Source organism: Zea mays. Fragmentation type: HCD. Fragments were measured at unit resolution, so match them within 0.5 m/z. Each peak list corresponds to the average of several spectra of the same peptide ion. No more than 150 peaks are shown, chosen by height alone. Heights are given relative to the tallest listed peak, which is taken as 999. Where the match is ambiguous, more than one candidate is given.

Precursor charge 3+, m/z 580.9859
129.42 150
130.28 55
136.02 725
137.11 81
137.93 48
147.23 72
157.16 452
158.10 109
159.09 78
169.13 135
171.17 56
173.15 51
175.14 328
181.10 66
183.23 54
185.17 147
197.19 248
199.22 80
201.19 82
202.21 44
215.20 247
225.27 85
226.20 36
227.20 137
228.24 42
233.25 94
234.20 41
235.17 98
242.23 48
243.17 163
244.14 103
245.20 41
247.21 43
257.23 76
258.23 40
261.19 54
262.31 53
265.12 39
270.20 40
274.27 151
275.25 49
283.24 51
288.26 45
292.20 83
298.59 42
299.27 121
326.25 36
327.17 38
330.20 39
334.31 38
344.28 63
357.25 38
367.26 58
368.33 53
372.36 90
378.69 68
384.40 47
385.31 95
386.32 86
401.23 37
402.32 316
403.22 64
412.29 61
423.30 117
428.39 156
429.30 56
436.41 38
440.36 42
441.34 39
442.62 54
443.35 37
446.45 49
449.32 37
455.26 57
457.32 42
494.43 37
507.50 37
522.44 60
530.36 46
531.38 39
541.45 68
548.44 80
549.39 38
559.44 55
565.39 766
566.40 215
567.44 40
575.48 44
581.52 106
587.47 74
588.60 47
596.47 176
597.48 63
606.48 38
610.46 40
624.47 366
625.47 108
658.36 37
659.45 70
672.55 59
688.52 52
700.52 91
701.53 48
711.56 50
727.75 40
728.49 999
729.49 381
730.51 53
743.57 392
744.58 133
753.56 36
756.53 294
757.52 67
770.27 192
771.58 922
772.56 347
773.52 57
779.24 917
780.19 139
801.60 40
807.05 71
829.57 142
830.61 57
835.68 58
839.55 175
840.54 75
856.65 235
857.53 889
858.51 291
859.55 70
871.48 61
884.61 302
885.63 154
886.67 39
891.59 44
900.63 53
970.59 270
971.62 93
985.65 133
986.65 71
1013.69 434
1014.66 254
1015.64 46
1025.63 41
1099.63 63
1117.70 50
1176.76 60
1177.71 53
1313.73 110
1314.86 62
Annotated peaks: [(728.49, "y5"), (771.58, "b7"), (779.24, "y12 2+"), (857.53, "y6"), (565.39, "y4"), (136.02, "immonium Y"), (157.16, "y1-H2O or a2"), (1013.69, "b9"), (729.49, "y5 isotope"), (624.47, "b6"), (772.56, "b7 isotope"), (175.14, "y1"), (402.32, "y3"), (884.61, "b8"), (858.51, "y6 isotope"), (970.59, "y7"), (1014.66, "b9 isotope"), (566.40, "y4 isotope"), (596.47, "a6"), (839.55, "y6-H2O"), (428.39, "b4"), (885.63, "b8 isotope"), (274.27, "y2"), (185.17, "b2"), (1313.73, "y10"), (625.47, "b6 isotope"), (385.31, "y3-NH3"), (971.62, "y7 isotope"), (257.23, "y2-NH3"), (403.22, "y3 isotope"), (1314.86, "y10 isotope"), (1176.76, "b10"), (559.44, "y8 2+"), (1177.71, "b10 isotope"), (1117.70, "y8"), (606.48, "b6-H2O"), (753.56, "b7-H2O")]
Best match: AISRPVFLEYYQVR
Est. probability: 0.99
Mods: none
Chemical formula: C82H125N21O21
Intensity explained: 57%
Bonds covered: 10 of 13